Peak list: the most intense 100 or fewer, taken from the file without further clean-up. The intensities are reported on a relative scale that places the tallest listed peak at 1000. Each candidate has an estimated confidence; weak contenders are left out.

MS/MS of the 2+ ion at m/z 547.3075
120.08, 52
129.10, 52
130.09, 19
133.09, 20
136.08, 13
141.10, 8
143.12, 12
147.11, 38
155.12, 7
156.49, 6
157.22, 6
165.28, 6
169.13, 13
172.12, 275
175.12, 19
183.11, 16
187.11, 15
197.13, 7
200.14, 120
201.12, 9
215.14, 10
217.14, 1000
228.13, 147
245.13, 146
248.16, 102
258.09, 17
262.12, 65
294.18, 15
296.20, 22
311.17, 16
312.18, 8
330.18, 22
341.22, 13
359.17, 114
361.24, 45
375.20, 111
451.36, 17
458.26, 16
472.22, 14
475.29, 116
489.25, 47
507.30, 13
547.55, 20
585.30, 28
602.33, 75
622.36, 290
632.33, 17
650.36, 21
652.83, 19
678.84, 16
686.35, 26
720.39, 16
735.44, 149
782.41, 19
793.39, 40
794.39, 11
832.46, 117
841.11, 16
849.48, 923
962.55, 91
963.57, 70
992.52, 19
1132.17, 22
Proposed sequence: MINLFNLTK
Confidence: high
Calculated mass: 1092.6002 Da
Matched intensity: 76%
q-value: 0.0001
Source protein: Glycosylphosphatidylinositol anchor attachment 1 protein, putative (PF3D7_1369000, C0H5L4)
Location: 302-310
Observed mass: 1092.600 Da
Stretches of unproven order: M1-I2
Peak annotations:
147.11 y1+
248.16 y2+
361.24 y3+
475.29 y4+
622.36 y5+
735.44 y6+
849.48 y7+
245.13 b2+
359.17 b3+
129.10 y1-H2O+
130.09 y1-NH3+
458.26 y4-NH3+
832.46 y7-NH3+
217.14 a2+
197.13 int LT-H2O
200.14 int IN-CO
215.14 int LT
228.13 int IN
262.12 int FN
341.22 int INL
375.20 int NLF
489.25 int NLFN

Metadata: Species: Plasmodium falciparum 3D7. Sample details: strain: 3D7; material: schizont-stage parasites (saponin-lysed infected erythrocytes); treatment: vehicle (DMSO); time: 11 hours labelling, 34 to 45 hours post-invasion; medium: RPMI 1640 with Albumax II; extract: YnMyr-labelled proteins, neutravidin enriched. The protease here was trypsin. Instrument of acquisition: Q Exactive.